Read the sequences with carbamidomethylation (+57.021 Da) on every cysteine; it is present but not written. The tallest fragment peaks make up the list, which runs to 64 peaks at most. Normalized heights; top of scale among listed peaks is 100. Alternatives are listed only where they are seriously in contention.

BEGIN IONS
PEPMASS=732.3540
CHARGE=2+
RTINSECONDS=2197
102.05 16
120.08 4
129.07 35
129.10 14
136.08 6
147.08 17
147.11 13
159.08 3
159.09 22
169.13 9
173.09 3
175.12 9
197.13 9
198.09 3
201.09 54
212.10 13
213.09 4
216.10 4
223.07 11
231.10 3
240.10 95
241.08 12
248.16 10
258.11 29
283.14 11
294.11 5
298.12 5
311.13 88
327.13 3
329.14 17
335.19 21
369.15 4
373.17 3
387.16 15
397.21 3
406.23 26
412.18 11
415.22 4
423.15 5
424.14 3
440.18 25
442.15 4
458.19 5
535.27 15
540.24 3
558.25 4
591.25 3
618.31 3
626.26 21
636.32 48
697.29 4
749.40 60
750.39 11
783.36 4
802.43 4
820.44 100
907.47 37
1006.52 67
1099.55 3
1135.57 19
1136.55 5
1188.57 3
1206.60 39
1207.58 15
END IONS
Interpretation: EQAEWALTEASTK
Probability correct: 99%
Competing matches: nothing close
Molecular formula: C63H98N16O24
Calculated monoisotopic mass: 1462.6940 Da
Mass error: -0.4 ppm
Bond coverage: 11 of 12
Observed mass: 1462.693 Da
Peak assignments:
y8+	820.44
b2-H2O+	240.10
b3-H2O+	311.13
y9+	1006.52
y7+	749.40
internal AE	201.09
y6+	636.32
y11+	1206.60
b2+	258.11
y4+	406.23
b4-H2O+	440.18
imm W	159.09
y3+	335.19
b5-H2O+	626.26
b3+	329.14
a1+	102.05
y5+	535.27
internal AEW	387.16
y1-H2O+	129.10
y1+	147.11
b2-NH3+	241.08
y2+	248.16
y8-H2O+	802.43
internal TE-H2O	213.09
b6-H2O+	697.29
internal AEW-H2O	369.15
internal ALTE	415.22
y6-H2O+	618.31
internal AE-CO	173.09
internal TE	231.10

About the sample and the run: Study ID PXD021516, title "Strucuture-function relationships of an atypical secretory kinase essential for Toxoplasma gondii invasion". The sample was obtained from Toxoplasma gondii GT1. Toxoplasma gondii tachyzoites with the rhoptry kinase RON13 knocked down were compared with parental parasites. RON4 was immunoprecipitated and analysed by mass spectrometry to study the RON complex. The study aims to show how RON13 affects phosphorylation and invasion. Digest: trypsin. MS/MS acquired on Q Exactive Plus.